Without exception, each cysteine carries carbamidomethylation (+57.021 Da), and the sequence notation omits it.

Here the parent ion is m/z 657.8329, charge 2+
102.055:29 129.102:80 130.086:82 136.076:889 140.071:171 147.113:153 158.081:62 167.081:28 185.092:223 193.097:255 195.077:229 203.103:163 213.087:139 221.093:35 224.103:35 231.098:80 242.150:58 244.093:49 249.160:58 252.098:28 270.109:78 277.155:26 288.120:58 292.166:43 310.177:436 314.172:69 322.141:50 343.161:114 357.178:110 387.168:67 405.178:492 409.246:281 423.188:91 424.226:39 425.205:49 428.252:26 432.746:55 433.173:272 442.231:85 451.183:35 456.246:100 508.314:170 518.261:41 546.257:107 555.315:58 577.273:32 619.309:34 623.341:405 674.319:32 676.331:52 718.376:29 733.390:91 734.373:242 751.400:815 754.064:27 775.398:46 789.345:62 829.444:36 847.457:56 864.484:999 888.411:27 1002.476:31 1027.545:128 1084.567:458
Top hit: ETGYLQDVVYK
Est. probability: 0.99
Runners-up: none found
Modified residues: none
Calculated mass: 1313.6503 Da
Error: +0.7 ppm
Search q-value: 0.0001
Precursor neutral mass: 1313.651 Da
Order not shown by the fragments: E1-T2
Identified fragments:
147.113: y1
310.177: y2
409.246: y3
508.314: y4
623.341: y5
751.400: y6
864.484: y7
432.746: y7 2+
1027.545: y8
1084.567: y9
231.098: b2
288.120: b3
451.183: b4
129.102: y1-H2O
130.086: y1-NH3
292.166: y2-H2O
733.390: y6-H2O
734.373: y6-NH3
847.457: y7-NH3
213.087: b2-H2O
270.109: b3-H2O
433.173: b4-H2O
546.257: b5-H2O
674.319: b6-H2O
789.345: b7-H2O
888.411: b8-H2O
102.055: a1
203.103: a2
423.188: a4
193.097: int(GY-CO)
221.093: int(GY)
242.150: int(LQ)
244.093: int(QD)
249.160: int(YL-CO)
277.155: int(YL)
314.172: int(DVV)
322.141: int(TGY)
343.161: int(QDV)
357.178: int(LQD)
442.231: int(QDVV)
456.246: int(LQDV)
136.076: imm(Y)

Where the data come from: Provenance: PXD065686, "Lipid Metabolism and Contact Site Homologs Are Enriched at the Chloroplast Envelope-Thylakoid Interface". The sample material stems from Lathyrus oleraceus. Experimental condition: material: chloroplast membrane fraction; extract: sucrose gradient membrane fraction, in-gel tryptic digest. The protease here was trypsin. Measured on Orbitrap Eclipse.